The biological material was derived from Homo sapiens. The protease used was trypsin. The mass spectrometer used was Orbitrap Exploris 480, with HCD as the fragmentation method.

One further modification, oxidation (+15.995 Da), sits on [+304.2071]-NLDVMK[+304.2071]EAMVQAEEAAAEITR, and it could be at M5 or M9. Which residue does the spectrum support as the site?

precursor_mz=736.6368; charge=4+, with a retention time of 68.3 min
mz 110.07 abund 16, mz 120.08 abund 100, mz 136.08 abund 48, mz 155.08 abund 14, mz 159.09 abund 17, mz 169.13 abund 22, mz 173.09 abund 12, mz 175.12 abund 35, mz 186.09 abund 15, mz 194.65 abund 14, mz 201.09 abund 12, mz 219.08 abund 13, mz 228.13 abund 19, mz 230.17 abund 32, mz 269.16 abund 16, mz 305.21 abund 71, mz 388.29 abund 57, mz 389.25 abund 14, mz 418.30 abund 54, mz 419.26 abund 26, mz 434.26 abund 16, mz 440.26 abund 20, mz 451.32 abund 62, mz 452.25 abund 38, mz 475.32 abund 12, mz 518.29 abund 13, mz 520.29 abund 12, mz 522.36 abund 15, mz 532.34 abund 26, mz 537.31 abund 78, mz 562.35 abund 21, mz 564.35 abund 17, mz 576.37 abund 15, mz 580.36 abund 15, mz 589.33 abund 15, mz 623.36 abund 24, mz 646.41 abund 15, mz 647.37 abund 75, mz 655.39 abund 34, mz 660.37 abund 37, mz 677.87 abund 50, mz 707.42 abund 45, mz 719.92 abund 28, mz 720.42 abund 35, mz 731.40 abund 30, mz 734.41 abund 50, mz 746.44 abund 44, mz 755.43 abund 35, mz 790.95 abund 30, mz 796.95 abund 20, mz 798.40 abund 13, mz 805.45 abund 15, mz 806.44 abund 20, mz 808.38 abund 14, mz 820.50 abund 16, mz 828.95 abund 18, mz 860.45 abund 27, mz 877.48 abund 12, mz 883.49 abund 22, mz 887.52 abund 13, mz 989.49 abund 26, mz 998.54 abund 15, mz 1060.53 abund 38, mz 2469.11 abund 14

The site is M9: [+304.2071]-NLDVMK[+304.2071]EAM[+15.9949]VQAEEAAAEITR. Placement on M9 fits b6²⁺ at 655.39, b7²⁺ at 719.92 and b8²⁺ at 755.43; placement on M5 does not.

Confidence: 0.99
Assigned peaks:
- 175.12: y1
- 305.21: tag ion
- 389.25: y3
- 419.26: b1
- 518.29: y4
- 532.34: b2
- 589.33: y5
- 647.37: b3
- 655.39: b6²⁺
- 660.37: y6
- 719.92: b7²⁺
- 720.42: b7²⁺ M+1
- 731.40: y7
- 746.44: b4
- 755.43: b8²⁺
- 828.95: b9²⁺
- 860.45: y8
- 877.48: b5
- 989.49: y9
- 1060.53: y10